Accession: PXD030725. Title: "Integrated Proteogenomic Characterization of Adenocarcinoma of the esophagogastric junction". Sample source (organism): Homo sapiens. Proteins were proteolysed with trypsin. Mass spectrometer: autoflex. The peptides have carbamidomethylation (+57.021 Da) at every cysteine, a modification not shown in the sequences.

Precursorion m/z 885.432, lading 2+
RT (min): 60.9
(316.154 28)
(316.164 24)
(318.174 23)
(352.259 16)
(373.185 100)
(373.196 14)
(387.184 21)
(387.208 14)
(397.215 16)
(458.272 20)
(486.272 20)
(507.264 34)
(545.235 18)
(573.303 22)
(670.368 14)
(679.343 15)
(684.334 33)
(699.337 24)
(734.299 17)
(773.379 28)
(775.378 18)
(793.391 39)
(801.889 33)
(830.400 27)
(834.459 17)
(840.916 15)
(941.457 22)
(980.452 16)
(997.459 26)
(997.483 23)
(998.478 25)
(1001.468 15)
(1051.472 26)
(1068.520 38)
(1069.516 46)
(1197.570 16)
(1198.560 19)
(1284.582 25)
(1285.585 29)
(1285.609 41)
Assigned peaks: 507.264 = y4 | 679.343 = y6 | 793.391 = y7 | 997.483 = y9 | 1068.520 = y10 | 1197.570 = y11 | 1284.582 = y12 | 699.337 = y13^2+ | 316.164 = b3 | 373.185 = b4 | 486.272 = b5 | 573.303 = b6 | 773.379 = b8 | 830.400 = b9 | 775.378 = y7-H2O | 980.452 = y9-NH3 | 1051.472 = y10-NH3 | 684.334 = b7-H2O | 458.272 = a5 | 387.184 = GLSE internal | 998.478 = y9 M+1 | 1069.516 = y10 M+1 | 1285.585 = y12 M+1
Peptide call: [+26.0157]-AAFGLSEAGFNTACVTK (probable, 90%)
Calculated monoisotopic mass: 1768.8454 Da; Matched intensity: 66%; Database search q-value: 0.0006; Neutral mass: 1768.849 Da